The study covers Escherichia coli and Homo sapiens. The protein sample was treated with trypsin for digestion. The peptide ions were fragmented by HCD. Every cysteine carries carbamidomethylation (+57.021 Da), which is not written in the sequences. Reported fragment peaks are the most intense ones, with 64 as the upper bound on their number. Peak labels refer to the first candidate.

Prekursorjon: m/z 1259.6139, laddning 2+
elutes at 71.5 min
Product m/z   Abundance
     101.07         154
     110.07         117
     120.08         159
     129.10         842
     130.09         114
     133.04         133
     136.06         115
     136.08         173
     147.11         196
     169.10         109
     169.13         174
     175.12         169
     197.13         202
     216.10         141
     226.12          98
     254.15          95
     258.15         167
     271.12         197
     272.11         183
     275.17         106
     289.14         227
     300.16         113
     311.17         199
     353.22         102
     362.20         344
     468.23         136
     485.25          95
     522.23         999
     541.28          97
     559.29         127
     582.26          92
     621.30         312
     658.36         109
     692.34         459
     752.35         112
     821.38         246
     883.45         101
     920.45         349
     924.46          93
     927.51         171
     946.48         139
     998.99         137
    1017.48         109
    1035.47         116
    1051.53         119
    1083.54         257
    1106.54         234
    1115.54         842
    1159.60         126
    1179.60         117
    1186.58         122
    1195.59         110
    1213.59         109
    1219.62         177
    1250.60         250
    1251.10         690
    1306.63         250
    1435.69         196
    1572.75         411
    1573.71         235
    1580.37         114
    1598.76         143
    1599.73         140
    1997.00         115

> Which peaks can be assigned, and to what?
Imm-Q at 101.07, Imm-H at 110.07, Imm-F at 120.08, y1-H2O at 129.10, y1-NH3 at 130.09, a1 at 133.04, y1 at 147.11, internal-PV-CO at 169.13, internal-PV at 197.13, internal-NT at 216.10, y2-NH3 at 258.15, b2-H2O at 271.12, b2-NH3 at 272.11, y2 at 275.17, b2 at 289.14, internal-LAD at 300.16, y3 at 362.20, b4-NH3 at 468.23, b4 at 485.25, y4 at 522.23, internal-PVNTF at 559.29, b5-NH3 at 582.26, y5 at 621.30, internal-PVNTFV at 658.36, y6 at 692.34, y7 at 821.38, y8 at 920.45, b8 at 946.48, b18 2+ at 998.99, y18 2+ at 1017.48, y9 at 1035.47, b9 at 1083.54, y20 2+ at 1115.54, y21 2+ at 1179.60, parent-H2O 2+ at 1250.60, parent-NH3 2+ at 1251.10, y12 at 1306.63, y13 at 1435.69, y14 at 1572.75, b14 at 1598.76, b18 at 1997.00

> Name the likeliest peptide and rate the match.
CKPVNTFVHESLADVQ(deam)AVCSQK
Match probability: 99%
Lower-ranked matches: n/a

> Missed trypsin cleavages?
The peptide contains none.

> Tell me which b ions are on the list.
b2, b4, b8, b9, b14 and b18.

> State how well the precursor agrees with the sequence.
m/z calculated: 1259.6069. Resulting error: +5.6 ppm.

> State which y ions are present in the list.
y1, y2, y3, y4, y5, y6, y7, y8, y9, y12, y13, y14, y18, y20 and y21.